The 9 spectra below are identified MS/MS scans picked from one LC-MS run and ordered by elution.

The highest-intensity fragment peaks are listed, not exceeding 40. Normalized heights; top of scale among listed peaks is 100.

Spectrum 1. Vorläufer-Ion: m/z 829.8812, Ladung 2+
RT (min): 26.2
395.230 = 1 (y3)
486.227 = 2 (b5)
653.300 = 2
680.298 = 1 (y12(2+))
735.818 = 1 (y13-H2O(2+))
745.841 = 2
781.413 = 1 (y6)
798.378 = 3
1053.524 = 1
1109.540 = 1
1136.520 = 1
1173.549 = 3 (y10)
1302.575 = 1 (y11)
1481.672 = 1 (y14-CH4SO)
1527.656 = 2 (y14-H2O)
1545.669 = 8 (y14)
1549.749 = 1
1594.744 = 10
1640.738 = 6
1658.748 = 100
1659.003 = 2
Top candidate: LGEGEGSM[Oxidation]TKEEFTK (good, 90%)
Mods: oxidation on M8
Formula: C69H111N17O28S
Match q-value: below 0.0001
Organism: Homo sapiens

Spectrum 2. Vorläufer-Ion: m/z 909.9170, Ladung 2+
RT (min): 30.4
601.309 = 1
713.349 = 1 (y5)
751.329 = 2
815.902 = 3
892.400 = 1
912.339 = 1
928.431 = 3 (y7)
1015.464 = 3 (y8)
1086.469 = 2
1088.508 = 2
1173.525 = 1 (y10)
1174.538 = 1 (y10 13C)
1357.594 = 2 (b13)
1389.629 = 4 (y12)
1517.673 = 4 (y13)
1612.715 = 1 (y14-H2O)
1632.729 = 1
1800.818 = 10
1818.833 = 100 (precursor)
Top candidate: TSIQDTSASSQNHWTR (good, 90%)
Mods: none
Formula: C74H115N25O29
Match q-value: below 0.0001
Organism: Homo sapiens

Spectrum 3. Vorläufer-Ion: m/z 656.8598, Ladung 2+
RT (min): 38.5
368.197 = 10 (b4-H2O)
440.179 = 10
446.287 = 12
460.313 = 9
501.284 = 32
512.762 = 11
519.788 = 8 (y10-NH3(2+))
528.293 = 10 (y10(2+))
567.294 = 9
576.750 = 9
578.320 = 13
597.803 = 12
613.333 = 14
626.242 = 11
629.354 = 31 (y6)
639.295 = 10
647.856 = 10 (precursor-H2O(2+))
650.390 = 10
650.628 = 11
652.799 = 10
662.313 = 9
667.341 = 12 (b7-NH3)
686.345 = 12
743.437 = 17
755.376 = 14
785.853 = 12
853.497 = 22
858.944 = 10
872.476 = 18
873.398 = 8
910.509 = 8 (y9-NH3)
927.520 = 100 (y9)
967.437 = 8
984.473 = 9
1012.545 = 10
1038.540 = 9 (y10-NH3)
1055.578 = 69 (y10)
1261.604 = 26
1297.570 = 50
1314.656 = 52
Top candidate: GTVQGQLQGPISK (good, 90%)
Mods: none
Formula: C56H97N17O19
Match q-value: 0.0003
Organism: Homo sapiens

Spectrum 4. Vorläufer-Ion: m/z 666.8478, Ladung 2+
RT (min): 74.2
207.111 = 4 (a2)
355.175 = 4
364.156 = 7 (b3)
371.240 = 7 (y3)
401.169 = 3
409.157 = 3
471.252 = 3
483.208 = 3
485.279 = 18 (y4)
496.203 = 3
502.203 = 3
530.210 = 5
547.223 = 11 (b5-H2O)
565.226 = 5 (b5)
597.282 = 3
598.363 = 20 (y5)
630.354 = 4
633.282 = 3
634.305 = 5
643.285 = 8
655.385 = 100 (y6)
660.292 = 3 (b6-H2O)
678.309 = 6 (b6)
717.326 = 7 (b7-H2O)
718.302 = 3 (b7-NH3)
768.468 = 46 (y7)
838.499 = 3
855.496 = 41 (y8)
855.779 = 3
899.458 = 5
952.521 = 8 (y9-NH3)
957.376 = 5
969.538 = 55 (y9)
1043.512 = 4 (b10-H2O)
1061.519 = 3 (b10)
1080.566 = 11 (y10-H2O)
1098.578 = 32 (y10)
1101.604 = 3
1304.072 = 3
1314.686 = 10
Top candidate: SFENSLGINVPR (firm, 99%)
Mods: none
Formula: C58H93N17O19
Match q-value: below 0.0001
Organism: Homo sapiens

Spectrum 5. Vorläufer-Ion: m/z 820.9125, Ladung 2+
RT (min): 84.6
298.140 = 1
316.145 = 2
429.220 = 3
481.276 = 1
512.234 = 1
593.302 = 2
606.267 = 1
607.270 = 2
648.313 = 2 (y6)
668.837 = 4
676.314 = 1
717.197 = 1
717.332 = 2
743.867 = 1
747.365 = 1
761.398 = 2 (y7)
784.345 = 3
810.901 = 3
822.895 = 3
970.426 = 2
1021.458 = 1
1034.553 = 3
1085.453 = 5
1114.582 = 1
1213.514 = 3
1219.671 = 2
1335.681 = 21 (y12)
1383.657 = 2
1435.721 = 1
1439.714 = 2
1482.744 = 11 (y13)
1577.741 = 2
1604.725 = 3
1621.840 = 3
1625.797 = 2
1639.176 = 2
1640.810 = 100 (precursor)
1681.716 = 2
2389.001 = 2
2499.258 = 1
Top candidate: SAFPFSDKLGELSDK (good, 90%)
Mods: none
Formula: C74H113N17O25
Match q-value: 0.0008
Organism: Homo sapiens

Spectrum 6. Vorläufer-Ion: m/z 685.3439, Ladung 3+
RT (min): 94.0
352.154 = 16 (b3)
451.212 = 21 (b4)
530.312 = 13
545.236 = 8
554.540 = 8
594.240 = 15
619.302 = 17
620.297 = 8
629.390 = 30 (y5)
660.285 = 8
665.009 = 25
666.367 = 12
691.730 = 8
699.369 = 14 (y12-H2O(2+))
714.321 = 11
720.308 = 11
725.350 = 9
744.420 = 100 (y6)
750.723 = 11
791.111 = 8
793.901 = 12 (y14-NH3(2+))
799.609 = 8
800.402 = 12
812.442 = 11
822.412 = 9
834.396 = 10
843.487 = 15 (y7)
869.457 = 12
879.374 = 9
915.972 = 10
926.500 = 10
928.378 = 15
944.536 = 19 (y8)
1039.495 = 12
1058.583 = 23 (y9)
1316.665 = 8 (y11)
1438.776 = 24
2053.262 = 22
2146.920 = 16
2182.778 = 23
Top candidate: TSYVTSVEENTVDVEILR (good, 90%)
Mods: none
Formula: C88H144N22O34
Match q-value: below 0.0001
Organism: Homo sapiens

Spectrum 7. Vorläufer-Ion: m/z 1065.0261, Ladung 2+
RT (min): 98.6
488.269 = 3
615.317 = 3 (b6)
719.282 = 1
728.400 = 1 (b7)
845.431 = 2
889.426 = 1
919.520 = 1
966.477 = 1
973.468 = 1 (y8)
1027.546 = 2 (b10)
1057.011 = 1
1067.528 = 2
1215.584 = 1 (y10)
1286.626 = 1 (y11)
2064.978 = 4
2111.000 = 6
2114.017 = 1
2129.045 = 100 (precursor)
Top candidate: TPM[Oxidation]GIVLDALEQQEEGINR (good, 90%)
Mods: oxidation on M3
Formula: C89H149N25O33S
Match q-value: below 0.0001
Organism: Homo sapiens

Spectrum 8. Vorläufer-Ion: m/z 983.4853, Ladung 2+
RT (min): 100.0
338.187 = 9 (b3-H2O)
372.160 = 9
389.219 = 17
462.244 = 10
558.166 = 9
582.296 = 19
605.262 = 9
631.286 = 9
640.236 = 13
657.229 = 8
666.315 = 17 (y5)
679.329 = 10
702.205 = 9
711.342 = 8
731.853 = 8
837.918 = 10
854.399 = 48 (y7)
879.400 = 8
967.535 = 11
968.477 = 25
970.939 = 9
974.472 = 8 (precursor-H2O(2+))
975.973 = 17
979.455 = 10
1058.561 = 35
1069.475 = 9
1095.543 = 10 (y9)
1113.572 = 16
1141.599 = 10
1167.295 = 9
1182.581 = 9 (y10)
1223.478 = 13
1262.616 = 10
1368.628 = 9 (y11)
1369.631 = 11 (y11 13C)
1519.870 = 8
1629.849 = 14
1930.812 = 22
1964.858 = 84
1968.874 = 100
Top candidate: LQNEIWSQISTYAEQR (good, 90%)
Mods: none
Formula: C86H132N24O29
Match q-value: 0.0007
Organism: Homo sapiens

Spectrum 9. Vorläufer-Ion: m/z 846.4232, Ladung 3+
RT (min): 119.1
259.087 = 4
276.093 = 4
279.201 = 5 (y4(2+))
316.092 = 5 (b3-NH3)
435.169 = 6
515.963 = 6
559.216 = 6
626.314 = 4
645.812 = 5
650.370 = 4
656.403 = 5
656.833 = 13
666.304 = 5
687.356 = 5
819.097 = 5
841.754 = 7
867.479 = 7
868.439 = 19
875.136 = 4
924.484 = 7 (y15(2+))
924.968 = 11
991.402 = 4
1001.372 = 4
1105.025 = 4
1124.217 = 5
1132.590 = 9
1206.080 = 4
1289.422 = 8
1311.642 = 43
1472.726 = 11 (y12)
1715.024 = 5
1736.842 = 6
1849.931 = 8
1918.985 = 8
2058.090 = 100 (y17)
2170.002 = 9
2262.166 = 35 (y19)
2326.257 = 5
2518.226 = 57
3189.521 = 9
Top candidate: QM[Oxidation]GFPLIYVEAEQVEDDRLLR (good, 90%)
Mods: oxidation on M2
Formula: C112H177N29O36S
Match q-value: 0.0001
Organism: Homo sapiens

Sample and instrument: Derived from Homo sapiens. The study examines protein persulfidation and total proteome changes in esophageal epithelium across healthy squamous, reflux-exposed (GERD) and metaplastic (Barrett's esophagus) tissue from patients. Experimental models altering hydrogen sulfide levels are also used. Sample details: material: esophageal biopsy. Digestion: trypsin. Mass spectrometer used: timsTOF Pro 2.